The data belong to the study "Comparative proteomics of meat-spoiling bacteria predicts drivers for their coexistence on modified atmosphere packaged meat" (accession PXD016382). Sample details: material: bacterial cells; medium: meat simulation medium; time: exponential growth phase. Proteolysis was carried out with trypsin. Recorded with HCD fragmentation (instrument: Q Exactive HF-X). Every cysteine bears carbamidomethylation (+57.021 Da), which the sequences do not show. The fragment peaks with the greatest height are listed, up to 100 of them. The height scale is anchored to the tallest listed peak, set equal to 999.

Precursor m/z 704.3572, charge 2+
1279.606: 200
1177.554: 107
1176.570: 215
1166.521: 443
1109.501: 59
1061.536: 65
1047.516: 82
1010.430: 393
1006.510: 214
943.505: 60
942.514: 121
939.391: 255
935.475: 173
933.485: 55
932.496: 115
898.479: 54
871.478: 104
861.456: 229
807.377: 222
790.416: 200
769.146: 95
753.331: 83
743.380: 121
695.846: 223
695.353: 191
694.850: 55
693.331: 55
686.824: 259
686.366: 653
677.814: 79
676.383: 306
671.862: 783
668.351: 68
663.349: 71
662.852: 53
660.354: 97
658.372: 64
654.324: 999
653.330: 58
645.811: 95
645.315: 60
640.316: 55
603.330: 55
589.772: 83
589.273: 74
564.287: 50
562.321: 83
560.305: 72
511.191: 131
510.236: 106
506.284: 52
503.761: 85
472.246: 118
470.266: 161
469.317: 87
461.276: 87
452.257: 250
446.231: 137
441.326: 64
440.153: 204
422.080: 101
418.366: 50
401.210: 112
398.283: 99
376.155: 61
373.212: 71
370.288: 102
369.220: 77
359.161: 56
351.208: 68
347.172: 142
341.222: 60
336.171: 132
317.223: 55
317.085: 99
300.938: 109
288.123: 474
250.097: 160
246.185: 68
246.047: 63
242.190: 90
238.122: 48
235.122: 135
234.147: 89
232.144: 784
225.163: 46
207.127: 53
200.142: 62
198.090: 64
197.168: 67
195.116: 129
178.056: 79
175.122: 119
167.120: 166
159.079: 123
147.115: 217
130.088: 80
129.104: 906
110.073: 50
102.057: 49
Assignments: 175.122 = y1; 232.144 = y2; 347.172 = y3; 510.236 = y4; 753.331 = y6; 939.391 = y8; 1010.430 = y9; 1109.501 = y10; 1166.521 = y11; 1279.606 = y12; 640.316 = y12++; 242.190 = b2; 398.283 = b4; 469.317 = b5; 898.479 = b9; 1061.536 = b10; 1176.570 = b11; 225.163 = b2-NH3; 370.288 = a4; 441.326 = a5; 695.353 = parent-H2O++; 695.846 = parent-NH3++; 341.222 = internal LGVA; 102.057 = immonium E
Peptide: KLGVAGENEYN(deam)GR
Confidence: very strong
Modifications: deamidation on N11
Molecular formula: C59H94N18O22
Calculated monoisotopic mass: 1406.6790 Da
Intensity explained: 26%
Bonds covered: 10 of 12
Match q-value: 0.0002
Measured neutral mass: 1406.700 Da